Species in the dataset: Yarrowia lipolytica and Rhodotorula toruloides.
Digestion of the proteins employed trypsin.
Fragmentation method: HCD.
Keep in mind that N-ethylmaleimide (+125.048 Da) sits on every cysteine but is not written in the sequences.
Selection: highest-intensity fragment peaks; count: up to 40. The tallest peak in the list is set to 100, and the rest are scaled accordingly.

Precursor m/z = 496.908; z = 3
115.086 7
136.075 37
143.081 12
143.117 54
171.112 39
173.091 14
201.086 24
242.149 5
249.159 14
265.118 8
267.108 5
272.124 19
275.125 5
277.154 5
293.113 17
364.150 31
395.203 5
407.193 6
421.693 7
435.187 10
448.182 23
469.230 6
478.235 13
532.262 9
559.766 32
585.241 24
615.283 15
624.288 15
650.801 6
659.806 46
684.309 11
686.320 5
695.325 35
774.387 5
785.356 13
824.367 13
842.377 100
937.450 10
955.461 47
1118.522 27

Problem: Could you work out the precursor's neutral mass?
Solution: The value is 1487.702 Da, the product of (m/z − 1.00728) and 3.

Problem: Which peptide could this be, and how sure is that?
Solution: VAAEYLGTVHHEY, probability 99%

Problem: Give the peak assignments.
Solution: AA-CO internal at 115.09; imm Y at 136.08; AA internal at 143.08; a2 at 143.12; b2 at 171.11; AE-CO internal at 173.09; AE internal at 201.09; b3 at 242.15; YL-CO internal at 249.16; HE internal at 267.11; AAE internal at 272.12; HH internal at 275.13; YL internal at 277.15; y2-H2O at 293.11; AEY internal at 364.15; GTVH internal at 395.20; y7++ at 421.69; AAEY internal at 435.19; y3 at 448.18; y8-H2O++ at 469.23; y8++ at 478.24; y9++ at 559.77; y4 at 585.24; y10-H2O++ at 615.28; y10++ at 624.29; y11-H2O++ at 650.80; y11++ at 659.81; y5 at 684.31; y12-H2O++ at 686.32; y12++ at 695.33; y6 at 785.36; y7-H2O at 824.37; y7 at 842.38; y8-H2O at 937.45; y8 at 955.46; y9 at 1118.52

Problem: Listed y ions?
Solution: y3, y4, y5, y6, y7, y8, y9, y10, y11 and y12.

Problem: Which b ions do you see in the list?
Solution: b2 and b3.

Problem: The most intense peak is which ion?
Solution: m/z 842.377 corresponds to y7, i.e. the last 7 residues (GTVHHEY), charge 1+.

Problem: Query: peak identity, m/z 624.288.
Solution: That peak, m/z 624.288, is y10++: the last 10 residues (EYLGTVHHEY), charge 2+.